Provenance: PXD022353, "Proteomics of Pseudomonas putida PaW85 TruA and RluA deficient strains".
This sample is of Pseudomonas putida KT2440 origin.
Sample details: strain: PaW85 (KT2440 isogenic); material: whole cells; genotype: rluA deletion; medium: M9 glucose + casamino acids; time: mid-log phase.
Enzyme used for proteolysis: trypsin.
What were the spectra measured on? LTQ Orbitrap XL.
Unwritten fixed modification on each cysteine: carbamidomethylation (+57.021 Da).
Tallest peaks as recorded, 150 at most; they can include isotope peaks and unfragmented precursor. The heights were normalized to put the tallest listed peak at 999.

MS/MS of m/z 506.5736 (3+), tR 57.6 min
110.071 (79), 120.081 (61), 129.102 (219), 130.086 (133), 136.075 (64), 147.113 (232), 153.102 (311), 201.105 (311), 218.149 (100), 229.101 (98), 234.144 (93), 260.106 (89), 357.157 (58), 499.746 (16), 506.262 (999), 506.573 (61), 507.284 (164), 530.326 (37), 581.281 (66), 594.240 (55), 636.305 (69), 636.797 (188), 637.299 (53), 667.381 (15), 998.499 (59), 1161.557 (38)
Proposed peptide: PMQYSEDHAQIAK (near certain, 99%)
Molecular formula: C65H100N18O22S; Calculated mass: 1516.6980 Da; Precursor mass error: +0.6 ppm; Matched intensity: 56%; Backbone bonds with an ion: 8 of 12; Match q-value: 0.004; From protein: Probable malate:quinone oxidoreductase 2 (mqo2, Q88NF9); Position in protein: 147-159; Protein's organism: Pseudomonas putida; Neutral mass: 1516.699 Da; Residues the ladder does not order: P1-M2, S5-D7, A9-Q10
Explained peaks: {"110.071": "imm H", "129.102": "y1-H2O", "130.086": "y1-NH3", "136.075": "imm Y", "147.113": "y1", "201.105": "a2", "218.149": "y2", "229.101": "b2", "260.106": "MQ internal", "357.157": "b3", "499.746": "y9 2+", "506.573": "precursor 3+", "530.326": "y5", "581.281": "y10 2+", "594.240": "b10 2+", "636.305": "y11-H2O 2+", "636.797": "y11-NH3 2+", "637.299": "y11-NH3 2+ iso1", "667.381": "y6", "998.499": "y9", "1161.557": "y10"}